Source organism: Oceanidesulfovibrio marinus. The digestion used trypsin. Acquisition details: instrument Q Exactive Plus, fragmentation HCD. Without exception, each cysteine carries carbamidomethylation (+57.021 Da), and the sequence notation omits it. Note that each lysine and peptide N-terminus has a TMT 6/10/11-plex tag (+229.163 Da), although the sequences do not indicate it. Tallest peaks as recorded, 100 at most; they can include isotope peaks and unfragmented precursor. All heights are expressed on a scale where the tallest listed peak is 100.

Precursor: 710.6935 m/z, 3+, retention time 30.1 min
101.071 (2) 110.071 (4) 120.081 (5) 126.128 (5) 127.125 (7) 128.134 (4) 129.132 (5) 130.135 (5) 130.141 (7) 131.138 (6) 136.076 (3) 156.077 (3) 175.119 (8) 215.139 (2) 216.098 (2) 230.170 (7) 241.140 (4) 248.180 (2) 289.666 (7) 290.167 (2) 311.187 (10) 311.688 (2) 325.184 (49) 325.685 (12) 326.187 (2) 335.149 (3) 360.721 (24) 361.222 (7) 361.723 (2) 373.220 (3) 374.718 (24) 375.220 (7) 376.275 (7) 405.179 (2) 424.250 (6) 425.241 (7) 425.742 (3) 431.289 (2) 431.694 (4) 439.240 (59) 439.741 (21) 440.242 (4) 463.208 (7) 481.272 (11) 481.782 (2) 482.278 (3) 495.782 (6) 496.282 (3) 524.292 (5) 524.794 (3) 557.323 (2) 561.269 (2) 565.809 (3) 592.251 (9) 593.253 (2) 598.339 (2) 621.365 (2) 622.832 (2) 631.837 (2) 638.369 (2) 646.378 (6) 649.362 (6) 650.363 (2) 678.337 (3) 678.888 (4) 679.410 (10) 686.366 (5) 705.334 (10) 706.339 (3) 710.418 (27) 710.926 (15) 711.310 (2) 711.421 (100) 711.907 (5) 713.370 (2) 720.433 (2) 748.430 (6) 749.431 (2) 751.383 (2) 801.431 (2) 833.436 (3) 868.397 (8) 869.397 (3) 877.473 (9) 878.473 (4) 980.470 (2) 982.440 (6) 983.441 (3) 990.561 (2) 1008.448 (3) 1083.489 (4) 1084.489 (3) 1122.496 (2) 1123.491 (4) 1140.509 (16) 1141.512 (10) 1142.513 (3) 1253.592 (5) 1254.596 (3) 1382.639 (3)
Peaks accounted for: y1+ = 175.119; y2+ = 335.149; y3+ = 463.208; y4+ = 592.251; y5+ = 705.334; y6+ = 868.397; y7+ = 982.440; y8+ = 1083.489; y9+ = 1140.509; y10+ = 1253.592; y11+ = 1382.639; b2+ = 424.250; b3+ = 481.272; b3++ = 241.140; b4++ = 289.666; b5+ = 649.362; b5++ = 325.184; b6+ = 748.430; b6++ = 374.718; b7+ = 877.473; b7++ = 439.240; b8+ = 990.561; b8++ = 495.782; b9++ = 524.292; b11++ = 631.837; b12++ = 713.370; y9-H2O+ = 1122.496; y9-NH3+ = 1123.491; b10-H2O++ = 565.809; b11-H2O++ = 622.832; a5+ = 621.365; a6+ = 720.433; internal TN = 216.098; Q immonium = 101.071; H immonium = 110.071; Y immonium = 136.076; cleaved tag = 230.170; reporter = 126.128; reporter = 127.125; reporter = 128.134; reporter = 129.132; reporter = 130.135; reporter = 130.141; reporter = 131.138; b4++ iso1 = 290.167; b5++ iso1 = 325.685; b5++ iso2 = 326.187; b6++ iso1 = 375.220; b7++ iso1 = 439.741; b7++ iso2 = 440.242; b3+ iso1 = 482.278; b8++ iso1 = 496.282; b9++ iso1 = 524.794; y4+ iso1 = 593.253; b5+ iso1 = 650.363; y5+ iso1 = 706.339; b6+ iso1 = 749.431; y6+ iso1 = 869.397; b7+ iso1 = 878.473; y7+ iso1 = 983.441; y8+ iso1 = 1084.489; y9+ iso1 = 1141.512; y9+ iso2 = 1142.513; y10+ iso1 = 1254.596
Suggested sequence: GHGPAVEIGTNYLEQCR, probability 99%
Theoretical neutral mass: 2129.0527 Da; Matched intensity: 61%; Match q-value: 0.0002; Observed mass: 2129.059 Da; Residues whose order the peaks leave open: G1-H2